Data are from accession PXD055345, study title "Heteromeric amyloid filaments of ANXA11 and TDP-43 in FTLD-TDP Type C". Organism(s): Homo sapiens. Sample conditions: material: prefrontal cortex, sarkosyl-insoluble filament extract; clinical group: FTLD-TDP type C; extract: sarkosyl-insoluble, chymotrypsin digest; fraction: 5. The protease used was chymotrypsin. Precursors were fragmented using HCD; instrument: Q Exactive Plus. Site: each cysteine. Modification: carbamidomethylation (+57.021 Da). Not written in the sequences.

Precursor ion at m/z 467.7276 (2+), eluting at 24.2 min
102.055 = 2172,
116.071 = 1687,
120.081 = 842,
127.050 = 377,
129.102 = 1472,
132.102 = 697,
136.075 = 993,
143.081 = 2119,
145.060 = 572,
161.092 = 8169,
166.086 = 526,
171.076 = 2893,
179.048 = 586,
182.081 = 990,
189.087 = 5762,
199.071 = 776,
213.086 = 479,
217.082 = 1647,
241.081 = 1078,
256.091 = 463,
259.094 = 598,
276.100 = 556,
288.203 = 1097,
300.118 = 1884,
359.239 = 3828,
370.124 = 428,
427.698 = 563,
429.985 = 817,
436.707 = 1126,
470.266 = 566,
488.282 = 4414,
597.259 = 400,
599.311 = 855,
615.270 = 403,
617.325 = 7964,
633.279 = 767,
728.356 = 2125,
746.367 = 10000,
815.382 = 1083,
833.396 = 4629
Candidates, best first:
1. TSEEEARL: confident
Modifications: none | Chemical formula: C37H63N11O17 | Theoretical neutral mass: 933.4403 Da | Precursor error: +0.3 ppm | Neutral mass: 933.441 Da | Residues the ladder does not order: none
Interpreted peaks: 102.055 -> E immonium | 132.102 -> y1 | 161.092 -> a2 | 171.076 -> b2-H2O | 189.087 -> b2 | 199.071 -> internal SE-H2O | 217.082 -> internal SE | 241.081 -> internal EE-H2O | 259.094 -> internal EE | 288.203 -> y2 | 300.118 -> b3-H2O | 359.239 -> y3 | 470.266 -> y4-H2O | 488.282 -> y4 | 599.311 -> y5-H2O | 617.325 -> y5 | 728.356 -> y6-H2O | 746.367 -> y6 | 815.382 -> y7-H2O | 833.396 -> y7